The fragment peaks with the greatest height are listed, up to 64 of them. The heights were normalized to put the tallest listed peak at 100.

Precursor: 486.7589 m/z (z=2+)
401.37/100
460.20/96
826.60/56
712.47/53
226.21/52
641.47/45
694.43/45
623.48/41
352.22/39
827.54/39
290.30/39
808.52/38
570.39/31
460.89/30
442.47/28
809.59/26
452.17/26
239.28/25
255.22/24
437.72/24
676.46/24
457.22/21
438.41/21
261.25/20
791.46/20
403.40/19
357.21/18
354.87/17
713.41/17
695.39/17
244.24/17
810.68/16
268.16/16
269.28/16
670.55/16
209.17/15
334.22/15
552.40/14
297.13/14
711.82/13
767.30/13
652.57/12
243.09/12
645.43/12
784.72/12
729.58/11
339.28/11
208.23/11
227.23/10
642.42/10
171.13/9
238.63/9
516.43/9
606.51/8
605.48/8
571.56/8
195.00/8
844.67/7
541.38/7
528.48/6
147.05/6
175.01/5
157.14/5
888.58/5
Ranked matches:
#1 (+42.01)-EREIAANK (prob. 0.75)
Peak labels: y2-NH3 = 244.24, y2 = 261.25, y7 2+ = 401.37, y4 = 403.40, b3 = 457.22, y5 = 516.43, b4-H2O = 552.40, b4 = 570.39, b4 M+1 = 571.56, b5 = 641.47, b5 M+1 = 642.42, y6 = 645.43, b6-H2O = 694.43, b6 = 712.47, b6 M+1 = 713.41, b7-H2O = 808.52, b7 = 826.60

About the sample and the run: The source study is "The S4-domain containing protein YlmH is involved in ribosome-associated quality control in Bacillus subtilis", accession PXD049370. The origin of the sample is Bacillus subtilis subsp. subtilis str. 168. The sample: strain: 168; material: cells; medium: LB; extract: anti-FLAG affinity pull-down, in-gel tryptic digest. Proteins were digested with trypsin. Data acquired on Q Exactive Plus. Low-resolution MS/MS; allow 0.5 m/z on fragment masses.